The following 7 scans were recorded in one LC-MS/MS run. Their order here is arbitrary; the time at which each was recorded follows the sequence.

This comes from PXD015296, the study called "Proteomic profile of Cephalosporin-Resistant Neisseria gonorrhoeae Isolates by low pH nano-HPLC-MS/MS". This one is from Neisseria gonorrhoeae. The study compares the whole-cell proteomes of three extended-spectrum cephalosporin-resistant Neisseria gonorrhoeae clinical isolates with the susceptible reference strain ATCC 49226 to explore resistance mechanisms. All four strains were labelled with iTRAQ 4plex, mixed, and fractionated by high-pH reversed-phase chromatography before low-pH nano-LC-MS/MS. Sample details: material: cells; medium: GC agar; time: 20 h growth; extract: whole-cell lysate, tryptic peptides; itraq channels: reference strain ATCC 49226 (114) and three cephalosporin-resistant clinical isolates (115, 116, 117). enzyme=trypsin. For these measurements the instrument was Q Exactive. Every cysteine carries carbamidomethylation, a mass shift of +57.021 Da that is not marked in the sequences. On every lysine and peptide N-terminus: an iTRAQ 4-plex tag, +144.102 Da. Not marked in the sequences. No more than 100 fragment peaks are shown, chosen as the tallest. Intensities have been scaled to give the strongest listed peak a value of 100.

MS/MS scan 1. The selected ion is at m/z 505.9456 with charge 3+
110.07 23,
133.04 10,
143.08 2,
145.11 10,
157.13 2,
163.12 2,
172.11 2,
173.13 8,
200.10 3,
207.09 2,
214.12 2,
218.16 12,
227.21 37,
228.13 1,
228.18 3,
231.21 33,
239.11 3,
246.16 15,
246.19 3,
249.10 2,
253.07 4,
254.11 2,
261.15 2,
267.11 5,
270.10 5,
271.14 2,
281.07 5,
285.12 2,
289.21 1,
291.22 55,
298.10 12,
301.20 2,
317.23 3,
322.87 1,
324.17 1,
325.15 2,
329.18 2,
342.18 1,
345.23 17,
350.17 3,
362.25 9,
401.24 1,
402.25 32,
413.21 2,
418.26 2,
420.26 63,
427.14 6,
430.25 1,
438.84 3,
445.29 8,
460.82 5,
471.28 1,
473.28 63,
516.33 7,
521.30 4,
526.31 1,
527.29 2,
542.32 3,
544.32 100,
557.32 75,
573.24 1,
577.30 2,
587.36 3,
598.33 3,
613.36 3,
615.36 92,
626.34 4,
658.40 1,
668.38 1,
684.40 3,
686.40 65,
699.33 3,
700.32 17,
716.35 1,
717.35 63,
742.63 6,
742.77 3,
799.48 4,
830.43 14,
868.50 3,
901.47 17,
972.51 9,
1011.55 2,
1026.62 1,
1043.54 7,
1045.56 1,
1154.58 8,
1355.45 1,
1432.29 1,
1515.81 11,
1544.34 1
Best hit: TVQAAAICHEK (confidence 99%)
Ion assignments: 110.07 is imm(H); 133.04 is imm(C(cam)); 143.08 is AA internal; 145.11 is whole tag; 172.11 is QA-CO internal; 200.10 is QA internal; 214.12 is AAA internal; 218.16 is a1; 239.11 is HE-CO internal; 246.16 is b1; 249.10 is HE-H2O internal; 267.11 is HE internal; 270.10 is CH-CO internal; 271.14 is QAA internal; 291.22 is y1; 298.10 is CH internal; 317.23 is a2; 342.18 is QAAA internal; 345.23 is b2; 350.17 is y4-H2O(2+); 402.25 is y2-H2O; 420.26 is y2; 427.14 is CHE internal; 445.29 is a3; 473.28 is b3; 516.33 is a4; 526.31 is b4-H2O; 527.29 is b4-NH3; 544.32 is b4; 557.32 is y3; 577.30 is y9-H2O(2+); 587.36 is a5; 598.33 is b5-NH3; 615.36 is b5; 658.40 is a6; 668.38 is b6-H2O; 686.40 is b6; 699.33 is y4-H2O; 700.32 is y4-NH3; 717.35 is y4; 799.48 is b7; 830.43 is y5; 901.47 is y6; 972.51 is y7; 1043.54 is y8; 1154.58 is y9-NH3; 1515.81 is prec
Elution time: 28.5 minutes

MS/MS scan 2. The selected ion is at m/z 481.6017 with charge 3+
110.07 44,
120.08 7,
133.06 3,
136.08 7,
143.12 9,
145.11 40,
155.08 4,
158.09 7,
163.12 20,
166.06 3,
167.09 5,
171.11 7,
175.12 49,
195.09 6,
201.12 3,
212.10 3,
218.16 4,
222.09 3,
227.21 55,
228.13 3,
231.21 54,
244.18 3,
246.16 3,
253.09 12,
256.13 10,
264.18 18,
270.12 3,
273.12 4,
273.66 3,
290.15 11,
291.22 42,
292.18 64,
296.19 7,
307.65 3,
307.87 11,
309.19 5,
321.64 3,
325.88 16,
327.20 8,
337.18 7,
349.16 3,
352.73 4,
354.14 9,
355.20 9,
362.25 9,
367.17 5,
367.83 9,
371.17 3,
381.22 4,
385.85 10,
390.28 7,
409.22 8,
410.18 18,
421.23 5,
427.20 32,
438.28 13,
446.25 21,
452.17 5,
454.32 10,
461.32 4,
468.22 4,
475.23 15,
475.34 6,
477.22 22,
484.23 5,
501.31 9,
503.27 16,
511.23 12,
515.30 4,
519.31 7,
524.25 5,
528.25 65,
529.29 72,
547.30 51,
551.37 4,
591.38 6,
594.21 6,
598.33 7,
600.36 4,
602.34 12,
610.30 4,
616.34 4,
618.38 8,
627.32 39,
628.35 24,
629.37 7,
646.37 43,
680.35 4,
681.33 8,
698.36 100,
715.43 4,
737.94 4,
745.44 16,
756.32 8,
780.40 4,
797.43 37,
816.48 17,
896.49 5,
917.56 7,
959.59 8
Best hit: FPGTVVAVTHDR (confidence 99%)
Ion assignments: 110.07 is imm(H); 120.08 is imm(F); 143.12 is VA-CO internal; 145.11 is whole tag; 155.08 is PG internal; 158.09 is y1-NH3; 171.11 is VA internal; 175.12 is y1; 201.12 is TV internal; 253.09 is HD internal; 256.13 is PGT internal; 264.18 is a1; 273.12 is y2-NH3; 290.15 is y2; 292.18 is b1; 354.14 is THD internal; 355.20 is PGTV internal; 409.22 is AVTH internal; 410.18 is y3-NH3; 427.20 is y3; 446.25 is b3; 511.23 is y4-NH3; 519.31 is a4; 528.25 is y4; 529.29 is b4-H2O; 547.30 is b4; 610.30 is y5-NH3; 618.38 is a5; 627.32 is y5; 628.35 is b5-H2O; 646.37 is b5; 680.35 is y6-H2O; 681.33 is y6-NH3; 698.36 is y6; 745.44 is b6; 780.40 is y7-NH3; 797.43 is y7; 816.48 is b7; 896.49 is y8
Elution time: 47.1 minutes

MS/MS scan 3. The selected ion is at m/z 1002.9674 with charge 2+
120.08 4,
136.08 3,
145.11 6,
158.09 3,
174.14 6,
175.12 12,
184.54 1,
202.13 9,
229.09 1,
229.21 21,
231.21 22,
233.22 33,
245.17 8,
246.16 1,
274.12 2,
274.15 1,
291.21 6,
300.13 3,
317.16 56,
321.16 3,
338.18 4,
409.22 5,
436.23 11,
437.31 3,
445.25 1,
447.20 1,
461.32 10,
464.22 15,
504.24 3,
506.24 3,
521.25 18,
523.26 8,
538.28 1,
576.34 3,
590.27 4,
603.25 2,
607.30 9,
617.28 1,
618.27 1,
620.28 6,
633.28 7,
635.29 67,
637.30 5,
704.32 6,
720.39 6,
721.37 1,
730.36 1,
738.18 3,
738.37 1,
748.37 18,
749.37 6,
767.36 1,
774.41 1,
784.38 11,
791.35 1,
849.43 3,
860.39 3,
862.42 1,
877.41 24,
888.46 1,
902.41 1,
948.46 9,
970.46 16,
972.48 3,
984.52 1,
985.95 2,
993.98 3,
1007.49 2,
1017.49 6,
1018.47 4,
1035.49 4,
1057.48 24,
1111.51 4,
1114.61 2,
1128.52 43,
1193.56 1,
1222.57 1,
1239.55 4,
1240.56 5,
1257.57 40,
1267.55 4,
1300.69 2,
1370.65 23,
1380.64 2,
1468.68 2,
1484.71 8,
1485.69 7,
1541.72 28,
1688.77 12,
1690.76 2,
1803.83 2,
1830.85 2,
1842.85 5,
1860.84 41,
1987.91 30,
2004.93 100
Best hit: GDFGNLEASWFNNAYR (confidence 99%)
Ion assignments: 120.08 is imm(F); 136.08 is imm(Y); 145.11 is whole tag; 158.09 is y1-NH3; 174.14 is a1; 175.12 is y1; 202.13 is b1; 229.09 is NN internal; 274.12 is SW internal; 300.13 is NNA internal; 317.16 is b2; 321.16 is y2-NH3; 338.18 is y2; 409.22 is y3; 436.23 is a3; 447.20 is FNNA internal; 464.22 is b3; 506.24 is y4-NH3; 521.25 is b4; 523.26 is y4; 607.30 is a5; 617.28 is b5-H2O; 618.27 is b5-NH3; 620.28 is y5-NH3; 635.29 is b5; 637.30 is y5; 730.36 is b6-H2O; 748.37 is b6; 784.38 is y6; 860.39 is b7-NH3; 877.41 is b7; 902.41 is y15(2+); 948.46 is b8; 970.46 is y7; 1007.49 is a9; 1017.49 is b9-H2O; 1018.47 is b9-NH3; 1035.49 is b9; 1057.48 is y8; 1111.51 is y9-NH3; 1128.52 is y9; 1239.55 is y10-H2O; 1240.56 is y10-H2O isotope; 1257.57 is y10; 1370.65 is y11; 1484.71 is y12; 1541.72 is y13; 1688.77 is y14; 1803.83 is y15; 1830.85 is b15; 2004.93 is prec
Elution time: 90.6 minutes

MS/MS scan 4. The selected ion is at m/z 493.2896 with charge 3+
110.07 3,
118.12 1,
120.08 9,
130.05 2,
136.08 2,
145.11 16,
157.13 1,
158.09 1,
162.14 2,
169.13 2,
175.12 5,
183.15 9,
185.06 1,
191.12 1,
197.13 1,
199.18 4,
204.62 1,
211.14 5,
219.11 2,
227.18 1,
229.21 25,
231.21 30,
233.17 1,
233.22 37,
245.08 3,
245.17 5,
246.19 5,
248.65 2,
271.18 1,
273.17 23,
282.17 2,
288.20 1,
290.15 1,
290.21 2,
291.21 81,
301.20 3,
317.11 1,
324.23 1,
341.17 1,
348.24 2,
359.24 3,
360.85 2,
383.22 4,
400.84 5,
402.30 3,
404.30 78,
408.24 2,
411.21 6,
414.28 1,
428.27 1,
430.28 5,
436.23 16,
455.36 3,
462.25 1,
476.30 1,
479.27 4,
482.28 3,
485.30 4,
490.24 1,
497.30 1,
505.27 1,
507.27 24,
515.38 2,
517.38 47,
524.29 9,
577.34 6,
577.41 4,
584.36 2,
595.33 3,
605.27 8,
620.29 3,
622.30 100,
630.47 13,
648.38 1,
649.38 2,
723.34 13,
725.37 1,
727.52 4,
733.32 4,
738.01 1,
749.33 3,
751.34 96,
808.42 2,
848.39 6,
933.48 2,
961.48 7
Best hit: QYADEPLLLK (confidence 99%)
Ion assignments: 136.08 is imm(Y); 145.11 is whole tag; 183.15 is PL-CO internal; 199.18 is LL-CO internal; 211.14 is PL internal; 227.18 is LL internal; 245.08 is DE internal; 245.17 is a1; 273.17 is b1; 291.21 is y1; 324.23 is PLL internal; 404.30 is y2; 408.24 is a2; 436.23 is b2; 479.27 is a3; 490.24 is b3-NH3; 507.27 is b3; 517.38 is y3; 605.27 is b4-NH3; 622.30 is b4; 630.47 is y4; 723.34 is a5; 727.52 is y5; 733.32 is b5-H2O; 751.34 is b5; 848.39 is b6; 933.48 is a7; 961.48 is b7
Elution time: 61.0 minutes

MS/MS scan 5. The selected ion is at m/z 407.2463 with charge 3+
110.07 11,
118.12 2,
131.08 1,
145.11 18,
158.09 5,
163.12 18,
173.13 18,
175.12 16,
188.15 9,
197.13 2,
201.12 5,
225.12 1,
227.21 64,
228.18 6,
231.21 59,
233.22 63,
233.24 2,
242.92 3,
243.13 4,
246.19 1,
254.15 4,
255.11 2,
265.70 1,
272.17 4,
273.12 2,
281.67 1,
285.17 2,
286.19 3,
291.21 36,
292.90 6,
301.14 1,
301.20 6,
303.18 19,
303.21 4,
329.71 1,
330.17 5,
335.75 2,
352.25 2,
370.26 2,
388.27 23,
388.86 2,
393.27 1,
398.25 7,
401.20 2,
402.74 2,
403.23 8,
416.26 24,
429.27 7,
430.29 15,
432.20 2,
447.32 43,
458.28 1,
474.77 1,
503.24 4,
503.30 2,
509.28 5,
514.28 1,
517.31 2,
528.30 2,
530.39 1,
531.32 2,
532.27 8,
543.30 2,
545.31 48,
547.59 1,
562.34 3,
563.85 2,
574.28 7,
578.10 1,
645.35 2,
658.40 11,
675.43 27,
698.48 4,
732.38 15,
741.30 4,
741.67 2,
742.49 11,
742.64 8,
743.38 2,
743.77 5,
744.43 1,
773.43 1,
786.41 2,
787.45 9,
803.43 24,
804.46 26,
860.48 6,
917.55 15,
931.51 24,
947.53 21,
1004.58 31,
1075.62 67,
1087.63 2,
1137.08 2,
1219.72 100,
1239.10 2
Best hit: ASIEIDRK (confidence 99%)
Ion assignments: 145.11 is whole tag; 188.15 is a1; 281.67 is y3(2+); 285.17 is b2-H2O; 291.21 is y1; 303.18 is b2; 329.71 is y4-NH3(2+); 330.17 is SIE internal; 388.27 is a3; 398.25 is b3-H2O; 402.74 is y5(2+); 416.26 is b3; 430.29 is y2-NH3; 447.32 is y2; 517.31 is a4; 545.31 is b4; 562.34 is y3; 658.40 is b5; 675.43 is y4; 773.43 is b6; 787.45 is y5-NH3; 804.46 is y5; 917.55 is y6; 1004.58 is y7; 1219.72 is prec
Elution time: 29.5 minutes

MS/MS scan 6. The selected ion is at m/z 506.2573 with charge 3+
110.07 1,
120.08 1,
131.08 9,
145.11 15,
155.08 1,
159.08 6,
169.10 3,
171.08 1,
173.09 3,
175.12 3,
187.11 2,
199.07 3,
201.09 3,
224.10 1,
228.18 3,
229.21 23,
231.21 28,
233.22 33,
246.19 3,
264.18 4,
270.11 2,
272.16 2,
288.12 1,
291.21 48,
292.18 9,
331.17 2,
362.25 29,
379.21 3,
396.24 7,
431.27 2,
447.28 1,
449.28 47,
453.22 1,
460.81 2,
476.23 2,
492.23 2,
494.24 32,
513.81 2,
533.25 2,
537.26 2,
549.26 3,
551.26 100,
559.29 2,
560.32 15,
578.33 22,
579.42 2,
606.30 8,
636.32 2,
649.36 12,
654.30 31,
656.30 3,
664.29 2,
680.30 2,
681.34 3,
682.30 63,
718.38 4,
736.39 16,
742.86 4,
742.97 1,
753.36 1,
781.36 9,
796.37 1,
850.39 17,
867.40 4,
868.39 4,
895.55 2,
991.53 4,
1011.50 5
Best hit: FSDGMVSAESAK (confidence 99%)
Ion assignments: 120.08 is imm(F); 131.08 is SA-CO internal; 145.11 is whole tag; 159.08 is SA internal; 169.10 is VS-H2O internal; 173.09 is AE-CO internal; 187.11 is VS internal; 201.09 is AE internal; 264.18 is a1; 270.11 is SAE-H2O internal; 288.12 is SAE internal; 291.21 is y1; 292.18 is b1; 362.25 is y2; 379.21 is b2; 431.27 is y3-H2O; 449.28 is y3; 476.23 is b3-H2O; 494.24 is b3; 533.25 is b4-H2O; 551.26 is b4; 560.32 is y4-H2O; 578.33 is y4; 649.36 is y5; 654.30 is a5; 664.29 is b5-H2O; 682.30 is b5; 718.38 is y6-H2O; 736.39 is y6; 781.36 is b6; 850.39 is b7-H2O; 868.39 is b7
Elution time: 46.2 minutes

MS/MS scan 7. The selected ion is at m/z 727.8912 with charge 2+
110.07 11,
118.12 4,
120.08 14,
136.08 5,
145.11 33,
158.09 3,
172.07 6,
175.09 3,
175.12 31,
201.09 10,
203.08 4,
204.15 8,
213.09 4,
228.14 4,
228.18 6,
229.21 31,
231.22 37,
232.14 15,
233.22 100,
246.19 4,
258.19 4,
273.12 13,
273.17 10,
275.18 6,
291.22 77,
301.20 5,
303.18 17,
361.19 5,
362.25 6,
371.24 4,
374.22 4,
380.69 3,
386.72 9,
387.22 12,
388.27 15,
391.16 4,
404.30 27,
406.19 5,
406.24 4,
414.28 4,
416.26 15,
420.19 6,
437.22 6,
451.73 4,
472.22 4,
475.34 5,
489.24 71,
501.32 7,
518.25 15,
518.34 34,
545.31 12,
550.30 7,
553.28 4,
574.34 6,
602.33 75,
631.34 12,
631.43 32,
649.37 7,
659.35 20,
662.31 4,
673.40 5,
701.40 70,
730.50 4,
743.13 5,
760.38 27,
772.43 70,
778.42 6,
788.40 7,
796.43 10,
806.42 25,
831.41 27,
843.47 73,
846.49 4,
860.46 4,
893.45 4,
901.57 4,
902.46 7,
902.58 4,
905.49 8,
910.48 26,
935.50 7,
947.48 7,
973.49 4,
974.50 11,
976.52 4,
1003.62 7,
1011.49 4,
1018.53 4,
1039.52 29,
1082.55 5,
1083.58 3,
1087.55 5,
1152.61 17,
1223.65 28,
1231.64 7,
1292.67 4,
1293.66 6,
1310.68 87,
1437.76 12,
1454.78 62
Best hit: SALENFVIFDR (confidence 99%)
Ion assignments: 120.08 is imm(F); 145.11 is whole tag; 158.09 is y1-NH3; 175.12 is y1; 204.15 is a1; 232.14 is b1; 273.12 is y2-NH3; 275.18 is a2; 303.18 is b2; 361.19 is NFV internal; 388.27 is a3; 391.16 is ENF internal; 416.26 is b3; 420.19 is y3-NH3; 437.22 is y3; 545.31 is b4; 550.30 is y4; 649.37 is y5; 659.35 is b5; 778.42 is y6-H2O; 788.40 is b6-H2O; 796.43 is y6; 806.42 is b6; 893.45 is y7-NH3; 905.49 is b7; 910.48 is y7; 1039.52 is y8; 1152.61 is y9; 1223.65 is y10; 1454.78 is prec
Probable second peptide in the scan: QNMIEAAAEASEELM[+15.9949]DK, charge 3, m/z 728.68; its peaks: 291.22 is y1; 406.24 is y2; 518.25 is b3; 553.28 is y3; 631.34 is b4; 760.38 is b5; 831.41 is b6; 902.46 is b7; 973.49 is b8
Elution time: 86.1 minutes